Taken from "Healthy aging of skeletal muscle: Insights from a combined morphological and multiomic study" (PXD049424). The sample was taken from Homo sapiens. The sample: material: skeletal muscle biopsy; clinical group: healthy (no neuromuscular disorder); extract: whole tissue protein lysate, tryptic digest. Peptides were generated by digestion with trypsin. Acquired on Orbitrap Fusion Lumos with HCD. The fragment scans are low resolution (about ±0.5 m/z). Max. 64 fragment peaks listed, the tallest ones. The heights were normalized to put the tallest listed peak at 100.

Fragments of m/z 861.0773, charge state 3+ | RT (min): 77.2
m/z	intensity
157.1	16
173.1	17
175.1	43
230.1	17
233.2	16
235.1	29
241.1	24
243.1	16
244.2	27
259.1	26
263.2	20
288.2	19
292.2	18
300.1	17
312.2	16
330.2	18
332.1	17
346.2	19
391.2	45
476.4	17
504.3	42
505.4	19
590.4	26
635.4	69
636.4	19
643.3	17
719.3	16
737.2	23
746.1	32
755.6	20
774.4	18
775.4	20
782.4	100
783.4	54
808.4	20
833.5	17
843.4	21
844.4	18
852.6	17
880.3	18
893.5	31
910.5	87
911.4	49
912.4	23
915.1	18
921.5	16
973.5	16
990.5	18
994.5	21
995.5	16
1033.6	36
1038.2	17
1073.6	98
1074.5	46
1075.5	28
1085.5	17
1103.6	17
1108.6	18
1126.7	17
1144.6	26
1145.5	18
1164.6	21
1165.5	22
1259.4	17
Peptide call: Q[+0.9840]EAPPHIFSISDNAYQFMLTDR (98%)
Chemical formula: C115H169N29O37S
Intensity explained: 57%
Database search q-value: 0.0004
Order not fixed by the main ion series: Q1-E2, P4-I7, S9-N13, T20-D21
Assignments: y1-H2O 157.1 | y1 175.1 | b2-H2O 241.1 | b2 259.1 | b3-H2O 312.2 | b3 330.2 | y3 391.2 | y4 504.3 | y4 isotope 505.4 | y5 635.4 | y5 isotope 636.4 | b6-H2O 643.3 | b13 2+ or y18 3+ 719.3 | b7 774.4 | y20 3+ 775.4 | y6 782.4 | y6 isotope 783.4 | a8 or y7-NH3 893.5 | y7 910.5 | y7 isotope 911.4 | b8 921.5 | b9-H2O 990.5 | y8 1073.6 | y8 isotope 1074.5 | b10-H2O 1103.6 | y19 2+ 1126.7 | y9 1144.6 | y9 isotope 1145.5